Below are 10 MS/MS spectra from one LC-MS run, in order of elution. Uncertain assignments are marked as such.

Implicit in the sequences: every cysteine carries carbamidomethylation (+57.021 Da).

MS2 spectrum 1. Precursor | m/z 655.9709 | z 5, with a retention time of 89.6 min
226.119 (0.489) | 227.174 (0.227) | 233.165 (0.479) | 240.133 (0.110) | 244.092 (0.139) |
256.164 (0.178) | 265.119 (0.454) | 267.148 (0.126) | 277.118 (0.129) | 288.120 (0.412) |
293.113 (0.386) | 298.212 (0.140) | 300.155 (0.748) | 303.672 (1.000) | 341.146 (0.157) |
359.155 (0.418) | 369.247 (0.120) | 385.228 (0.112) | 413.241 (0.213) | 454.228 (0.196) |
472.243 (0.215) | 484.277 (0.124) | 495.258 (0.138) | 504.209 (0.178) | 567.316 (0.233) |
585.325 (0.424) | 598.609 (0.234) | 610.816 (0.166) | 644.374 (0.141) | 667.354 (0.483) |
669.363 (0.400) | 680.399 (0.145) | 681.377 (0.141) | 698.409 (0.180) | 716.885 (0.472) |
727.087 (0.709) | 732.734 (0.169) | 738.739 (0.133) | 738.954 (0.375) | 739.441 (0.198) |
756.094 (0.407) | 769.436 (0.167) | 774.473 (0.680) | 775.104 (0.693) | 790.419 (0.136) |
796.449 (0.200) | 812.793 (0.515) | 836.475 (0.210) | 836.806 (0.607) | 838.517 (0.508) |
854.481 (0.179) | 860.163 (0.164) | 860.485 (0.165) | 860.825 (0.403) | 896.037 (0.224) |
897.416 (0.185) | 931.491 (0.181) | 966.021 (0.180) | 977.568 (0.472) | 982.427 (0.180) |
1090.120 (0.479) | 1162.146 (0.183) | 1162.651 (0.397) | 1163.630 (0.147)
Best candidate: TADAILLAAIGSPQYDKAPVRPEQGLLAIRK - 0.90
Matched intensity: 60%
Order not fixed by the main ion series: T1-D3, P13-Q14, P19-K31
Explained peaks:
- internal PQ, 226.12
- internal IL, 227.17
- internal LAA, 256.16
- b(3)+, 288.12
- internal AIL, 298.21
- internal DAI, 300.16
- b(4)-H2O+, 341.15
- b(4)+, 359.16
- internal LLAA, 369.25
- internal DAIL, 413.24
- b(5)-H2O+, 454.23
- b(5)+, 472.24
- internal PQYD, 504.21
- b(6)-H2O+, 567.32
- b(6)+, 585.33
- b(7)-H2O+, 680.40
- b(7)+, 698.41
- y(19)+++, 727.09
- y(13)++, 738.95
- y(20)+++, 756.09
- b(8)+, 769.44
- y(14)++, 774.47
- y(21)+++, 775.10
- y(22)+++, 812.79
- y(23)+++, 836.48
- y(23)+++ iso1, 836.81
- y(15)++, 838.52
- y(24)+++, 860.16
- y(16)++, 896.04
- y(17)++, 977.57
- y(19)++, 1090.12
- y(21)++, 1162.15
- y(21)++ iso1, 1162.65

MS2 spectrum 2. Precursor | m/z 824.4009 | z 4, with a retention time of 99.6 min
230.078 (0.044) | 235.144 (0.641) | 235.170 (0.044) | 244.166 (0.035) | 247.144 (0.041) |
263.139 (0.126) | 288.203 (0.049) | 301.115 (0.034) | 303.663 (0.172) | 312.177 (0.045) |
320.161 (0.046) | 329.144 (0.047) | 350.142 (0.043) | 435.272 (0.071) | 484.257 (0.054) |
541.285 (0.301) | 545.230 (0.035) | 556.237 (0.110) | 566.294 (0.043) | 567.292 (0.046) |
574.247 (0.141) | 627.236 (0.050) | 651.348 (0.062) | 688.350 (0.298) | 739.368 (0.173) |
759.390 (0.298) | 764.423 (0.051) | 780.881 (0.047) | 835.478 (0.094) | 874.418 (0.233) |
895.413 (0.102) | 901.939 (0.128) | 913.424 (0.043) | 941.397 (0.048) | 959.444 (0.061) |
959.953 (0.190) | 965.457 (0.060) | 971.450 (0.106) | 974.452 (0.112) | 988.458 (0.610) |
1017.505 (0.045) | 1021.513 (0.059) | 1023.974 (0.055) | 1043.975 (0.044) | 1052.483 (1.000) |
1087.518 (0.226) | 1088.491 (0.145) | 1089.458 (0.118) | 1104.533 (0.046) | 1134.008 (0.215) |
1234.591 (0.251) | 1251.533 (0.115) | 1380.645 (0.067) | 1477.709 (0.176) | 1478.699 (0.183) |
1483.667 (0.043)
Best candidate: ESKNDPELGKYWASLGDGIFVNDAFGTAHR - 0.90
Matched intensity: 43%
Order not fixed by the main ion series: E1-D5, P6-L8, G9-Y11, W12-G18, H29-R30
Explained peaks:
- internal ND, 230.08
- internal FV, 247.14
- internal NDA, 301.12
- y(2)+, 312.18
- internal VND, 329.14
- y(4)+, 484.26
- y(5)+, 541.29
- b(5)-H2O+, 556.24
- b(5)+, 574.25
- y(6)+, 688.35
- y(7)+, 759.39
- y(8)+, 874.42
- b(8)-H2O+, 895.41
- b(8)+, 913.42
- b(18)-H2O++, 965.46
- b(27)+++, 971.45
- b(18)++, 974.45
- y(9)+, 988.46
- y(19)++, 1017.51
- y(10)+, 1087.52
- b(20)++, 1104.53
- y(11)+, 1234.59
- b(28)-NH3++, 1483.67

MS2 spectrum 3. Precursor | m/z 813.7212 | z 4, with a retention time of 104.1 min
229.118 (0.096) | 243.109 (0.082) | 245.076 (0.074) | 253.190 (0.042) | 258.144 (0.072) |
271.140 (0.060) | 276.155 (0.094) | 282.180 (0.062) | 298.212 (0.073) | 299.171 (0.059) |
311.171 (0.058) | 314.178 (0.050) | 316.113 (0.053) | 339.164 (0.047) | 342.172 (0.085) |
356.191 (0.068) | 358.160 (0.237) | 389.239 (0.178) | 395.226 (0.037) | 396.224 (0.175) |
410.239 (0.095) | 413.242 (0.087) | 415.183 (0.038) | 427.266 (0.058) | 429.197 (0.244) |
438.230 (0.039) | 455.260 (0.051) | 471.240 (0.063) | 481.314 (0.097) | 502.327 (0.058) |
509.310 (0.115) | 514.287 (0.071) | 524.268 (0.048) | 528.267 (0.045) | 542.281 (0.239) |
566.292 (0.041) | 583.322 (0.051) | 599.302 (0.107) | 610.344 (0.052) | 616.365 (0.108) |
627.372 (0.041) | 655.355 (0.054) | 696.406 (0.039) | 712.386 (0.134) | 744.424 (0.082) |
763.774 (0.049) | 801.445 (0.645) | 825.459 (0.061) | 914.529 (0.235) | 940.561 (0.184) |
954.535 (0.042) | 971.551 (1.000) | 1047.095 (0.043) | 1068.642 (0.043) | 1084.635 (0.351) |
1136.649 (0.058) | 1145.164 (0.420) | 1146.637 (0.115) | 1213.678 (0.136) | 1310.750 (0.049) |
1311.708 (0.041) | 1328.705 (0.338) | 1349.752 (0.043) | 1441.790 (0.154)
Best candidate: VGNALPLANIPVGTFIHNIELKPGKGAELIR - 0.90
Matched intensity: 35%
Order not fixed by the main ion series: V1-N3, P6-I10, P11-V12, G13-I19, E20-L21, P23-R31
Explained peaks:
- internal GNA, 243.11
- internal VGT, 258.14
- b(3)+, 271.14
- internal ALP, 282.18
- internal NAL, 299.17
- b(4)+, 342.17
- internal GNAL, 356.19
- internal NALP, 396.22
- a(5)+, 427.27
- b(5)-NH3+, 438.23
- b(5)+, 455.26
- internal PLANI, 509.31
- y(21)+++, 763.77
- y(9)+, 940.56
- b(19)++, 971.55
- y(19)++, 1047.10
- y(10)+, 1068.64
- y(21)-NH3++, 1136.65
- y(21)++, 1145.16

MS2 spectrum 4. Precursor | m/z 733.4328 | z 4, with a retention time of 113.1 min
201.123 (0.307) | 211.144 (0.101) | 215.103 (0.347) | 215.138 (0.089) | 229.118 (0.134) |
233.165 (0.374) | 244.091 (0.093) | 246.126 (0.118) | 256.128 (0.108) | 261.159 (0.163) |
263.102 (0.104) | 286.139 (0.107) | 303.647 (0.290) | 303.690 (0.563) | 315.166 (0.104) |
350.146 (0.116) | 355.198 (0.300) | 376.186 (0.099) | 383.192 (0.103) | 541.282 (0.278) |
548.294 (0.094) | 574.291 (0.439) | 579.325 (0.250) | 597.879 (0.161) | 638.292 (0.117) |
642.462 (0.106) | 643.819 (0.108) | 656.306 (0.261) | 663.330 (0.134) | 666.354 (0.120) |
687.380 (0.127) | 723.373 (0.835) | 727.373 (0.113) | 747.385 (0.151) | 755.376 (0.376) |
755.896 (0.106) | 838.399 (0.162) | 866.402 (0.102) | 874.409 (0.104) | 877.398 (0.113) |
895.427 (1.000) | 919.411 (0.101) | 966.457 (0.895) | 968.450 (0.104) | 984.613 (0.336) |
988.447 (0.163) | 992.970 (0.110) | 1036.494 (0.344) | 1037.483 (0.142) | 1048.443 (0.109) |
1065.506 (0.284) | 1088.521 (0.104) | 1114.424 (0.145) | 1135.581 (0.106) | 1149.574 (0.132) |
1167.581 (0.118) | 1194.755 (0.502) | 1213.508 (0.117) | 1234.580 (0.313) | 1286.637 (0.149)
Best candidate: LFDATLKHPDLTASLLPLGDGLLLIRK - 0.60
Explained peaks:
- a(2)+, 233.17
- b(2)+, 261.16
- b(3)+, 376.19
- y(11)++, 597.88
- y(5)+, 642.46
- b(14)-NH3++, 747.39
- b(14)++, 755.90
- y(9)+, 984.61
- y(11)+, 1194.76

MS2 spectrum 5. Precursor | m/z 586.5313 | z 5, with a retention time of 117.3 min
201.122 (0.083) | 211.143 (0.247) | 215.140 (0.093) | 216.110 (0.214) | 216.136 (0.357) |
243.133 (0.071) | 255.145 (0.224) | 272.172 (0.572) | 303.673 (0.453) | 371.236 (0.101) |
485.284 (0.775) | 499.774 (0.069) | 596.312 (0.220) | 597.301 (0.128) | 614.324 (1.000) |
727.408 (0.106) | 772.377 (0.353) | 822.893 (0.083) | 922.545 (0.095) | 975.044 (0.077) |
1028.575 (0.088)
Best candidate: AALPLIKEELVNGIAHITGGGFIENVPR - 0.60
Explained peaks:
- internal LP, 211.14
- internal IT, 215.14
- internal EL, 243.13
- y(2)-NH3+, 255.15
- y(2)+, 272.17
- y(3)+, 371.24
- y(4)+, 485.28
- y(5)-H2O+, 596.31
- y(5)-NH3+, 597.30
- y(5)+, 614.32
- y(6)+, 727.41

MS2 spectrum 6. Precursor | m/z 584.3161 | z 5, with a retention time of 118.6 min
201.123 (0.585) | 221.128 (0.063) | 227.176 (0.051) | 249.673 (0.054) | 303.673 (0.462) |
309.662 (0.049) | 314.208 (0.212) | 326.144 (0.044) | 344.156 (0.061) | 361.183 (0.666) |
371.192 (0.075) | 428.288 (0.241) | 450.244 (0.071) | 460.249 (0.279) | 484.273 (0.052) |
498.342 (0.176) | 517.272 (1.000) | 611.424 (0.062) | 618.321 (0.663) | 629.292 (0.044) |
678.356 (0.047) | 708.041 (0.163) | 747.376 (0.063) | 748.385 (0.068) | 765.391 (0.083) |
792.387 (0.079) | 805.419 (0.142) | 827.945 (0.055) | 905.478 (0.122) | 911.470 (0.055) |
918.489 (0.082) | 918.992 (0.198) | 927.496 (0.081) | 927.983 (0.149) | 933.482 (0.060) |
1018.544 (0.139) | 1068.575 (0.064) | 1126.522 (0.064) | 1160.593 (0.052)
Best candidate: TVLIQELIHNIAQEHGGISVFTGVGER - 0.90
Matched intensity: 67%
Order not fixed by the main ion series: T1-V2, I4-G17, I18-V20, G25-R27
Explained peaks:
- b(2)+, 201.12
- internal LI, 227.18
- y(6)++, 309.66
- b(3)+, 314.21
- y(3)-NH3+, 344.16
- y(3)+, 361.18
- internal IQE, 371.19
- y(4)+, 460.25
- internal LIQE, 484.27
- y(5)+, 517.27
- y(6)+, 618.32
- y(7)-H2O+, 747.38
- y(7)+, 765.39
- b(17)-H2O++, 918.49
- b(17)-NH3++, 918.99
- b(17)++, 927.50
- y(9)-H2O+, 933.48
- b(19)-H2O++, 1018.54
- b(20)-NH3++, 1068.58

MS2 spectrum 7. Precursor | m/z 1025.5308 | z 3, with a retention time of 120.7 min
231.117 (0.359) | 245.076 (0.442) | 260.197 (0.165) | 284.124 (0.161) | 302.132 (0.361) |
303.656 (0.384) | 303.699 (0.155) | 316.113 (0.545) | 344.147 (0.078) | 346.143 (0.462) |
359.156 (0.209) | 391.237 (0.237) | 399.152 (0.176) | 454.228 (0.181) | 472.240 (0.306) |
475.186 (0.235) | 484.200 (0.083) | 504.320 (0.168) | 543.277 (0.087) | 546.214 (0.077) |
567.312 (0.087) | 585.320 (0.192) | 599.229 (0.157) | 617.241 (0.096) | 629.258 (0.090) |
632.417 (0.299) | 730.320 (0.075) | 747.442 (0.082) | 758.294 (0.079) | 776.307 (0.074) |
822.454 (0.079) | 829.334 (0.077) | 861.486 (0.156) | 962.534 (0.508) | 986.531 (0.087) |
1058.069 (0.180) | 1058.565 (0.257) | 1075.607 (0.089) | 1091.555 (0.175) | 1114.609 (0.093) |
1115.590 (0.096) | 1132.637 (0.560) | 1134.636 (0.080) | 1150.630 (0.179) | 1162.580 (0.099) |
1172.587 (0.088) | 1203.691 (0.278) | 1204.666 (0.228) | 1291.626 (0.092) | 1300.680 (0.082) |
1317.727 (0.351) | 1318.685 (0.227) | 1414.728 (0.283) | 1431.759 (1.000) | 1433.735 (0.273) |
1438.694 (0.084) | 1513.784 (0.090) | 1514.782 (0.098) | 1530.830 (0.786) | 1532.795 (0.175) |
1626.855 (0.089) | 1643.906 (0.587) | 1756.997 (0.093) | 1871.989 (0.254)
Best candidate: MVDEATEALGSVDILVNNAGITNDKLMLK - 0.99
Matched intensity: 70%
Order not fixed by the main ion series: M1-V2, T6-E7, G10-D13, L28-K29
Explained peaks:
- b(2)+, 231.12
- internal DE, 245.08
- y(2)+, 260.20
- internal EAT-H2O, 284.12
- internal EAT, 302.13
- internal DEA, 316.11
- internal VDE, 344.15
- b(3)+, 346.14
- internal GSVD, 359.16
- y(3)+, 391.24
- b(4)+, 475.19
- y(4)+, 504.32
- b(5)+, 546.21
- b(6)-H2O+, 629.26
- y(5)+, 632.42
- y(6)+, 747.44
- b(7)-H2O+, 758.29
- b(7)+, 776.31
- y(15)++, 822.45
- b(8)-H2O+, 829.33
- y(7)+, 861.49
- y(8)+, 962.53
- y(20)++, 1058.07
- y(20)++ iso1, 1058.57
- y(9)+, 1075.61
- y(21)++, 1114.61
- y(10)+, 1132.64
- y(11)+, 1203.69
- y(25)++, 1300.68
- y(12)+, 1317.73
- y(13)-NH3+, 1414.73
- y(13)+, 1431.76
- y(14)-NH3+, 1513.78
- y(14)-NH3+ iso1, 1514.78
- y(14)+, 1530.83
- y(15)+, 1643.91
- y(16)+, 1757.00

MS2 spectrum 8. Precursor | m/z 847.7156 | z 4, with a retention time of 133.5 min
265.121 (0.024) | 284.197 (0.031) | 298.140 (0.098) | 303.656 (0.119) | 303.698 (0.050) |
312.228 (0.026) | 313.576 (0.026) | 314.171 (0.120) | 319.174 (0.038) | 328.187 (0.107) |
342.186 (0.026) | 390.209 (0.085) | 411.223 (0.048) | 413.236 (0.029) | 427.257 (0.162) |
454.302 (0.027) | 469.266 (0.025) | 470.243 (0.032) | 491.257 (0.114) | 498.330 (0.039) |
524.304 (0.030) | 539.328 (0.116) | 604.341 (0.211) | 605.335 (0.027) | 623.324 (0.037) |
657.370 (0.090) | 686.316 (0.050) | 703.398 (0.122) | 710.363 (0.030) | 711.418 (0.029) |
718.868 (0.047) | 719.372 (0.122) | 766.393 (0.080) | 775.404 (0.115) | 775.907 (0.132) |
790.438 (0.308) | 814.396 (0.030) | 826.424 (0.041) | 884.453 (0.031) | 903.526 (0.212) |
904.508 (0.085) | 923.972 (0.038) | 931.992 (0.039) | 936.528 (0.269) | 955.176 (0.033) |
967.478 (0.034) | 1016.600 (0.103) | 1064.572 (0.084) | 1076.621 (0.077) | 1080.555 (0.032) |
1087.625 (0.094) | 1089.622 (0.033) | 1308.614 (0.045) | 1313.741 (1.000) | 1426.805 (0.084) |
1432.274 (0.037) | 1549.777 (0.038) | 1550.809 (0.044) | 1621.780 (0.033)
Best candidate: VIVDVPLMQTDKPFSYKIPEALLSVITAGSR - 0.90
Matched intensity: 58%
Order not fixed by the main ion series: V1-V3, V5-K17, P19-A21, G29-R31
Explained peaks:
- internal PEA, 298.14
- b(3)+, 312.23
- internal VDV, 314.17
- y(3)+, 319.17
- internal IVD, 328.19
- internal PLM, 342.19
- y(4)+, 390.21
- internal VDVP, 411.22
- b(4)+, 427.26
- internal PLMQ, 470.24
- y(5)+, 491.26
- internal PEALL, 524.30
- y(6)+, 604.34
- y(13)++, 657.37
- internal PLMQTD, 686.32
- y(7)+, 703.40
- y(8)+, 790.44
- y(9)+, 903.53
- y(10)+, 1016.60
- y(13)+, 1313.74
- y(14)+, 1426.81

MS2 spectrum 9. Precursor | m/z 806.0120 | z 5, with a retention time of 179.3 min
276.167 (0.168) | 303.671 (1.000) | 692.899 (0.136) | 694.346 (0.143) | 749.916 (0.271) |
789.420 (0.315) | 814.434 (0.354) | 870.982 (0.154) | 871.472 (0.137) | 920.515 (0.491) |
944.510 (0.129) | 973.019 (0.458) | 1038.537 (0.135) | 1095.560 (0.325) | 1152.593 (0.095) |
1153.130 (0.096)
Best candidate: LNHVETLILDEADEMLNMGFLEDIEAIISRVPETR - 0.90
Matched intensity: 67%
Order not fixed by the main ion series: L1-T6, L9-L16, D23-E33, T34-R35
Explained peaks:
- y(2)+, 276.17
- b(6)+, 694.35
- y(13)++, 749.92
- b(7)-H2O+, 789.42
- y(14)++, 814.43
- y(15)++, 870.98
- b(8)+, 920.52
- y(16)++, 944.51
- y(17)++, 973.02
- y(18)++, 1038.54
- y(19)++, 1095.56

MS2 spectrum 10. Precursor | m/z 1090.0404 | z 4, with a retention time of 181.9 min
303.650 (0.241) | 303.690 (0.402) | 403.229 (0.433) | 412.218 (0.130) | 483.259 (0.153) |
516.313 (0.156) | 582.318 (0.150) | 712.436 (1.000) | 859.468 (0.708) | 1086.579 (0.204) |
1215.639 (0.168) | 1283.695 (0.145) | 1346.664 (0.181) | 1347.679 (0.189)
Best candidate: GTAASIVYGAFEQIKEATGNDALEVFEQAMENIM(+15.99)PVLEVR - 0.60
Explained peaks:
- y(3)+, 403.23
- b(6)-H2O+, 483.26
- y(4)+, 516.31
- b(7)-H2O+, 582.32
- y(6)+, 712.44
- y(7)+, 859.47
- y(10)+, 1215.64
- y(11)+, 1346.66
- y(11)+ iso1, 1347.68

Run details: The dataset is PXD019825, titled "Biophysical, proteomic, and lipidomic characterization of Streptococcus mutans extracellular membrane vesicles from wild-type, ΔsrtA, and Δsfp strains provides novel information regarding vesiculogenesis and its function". Sample organism: Streptococcus mutans serotype C. Sample conditions: material: cytoplasmic membrane; medium: Terleckyj defined medium; genotype: wild type. Digest: trypsin. The instrument used was Q Exactive HF.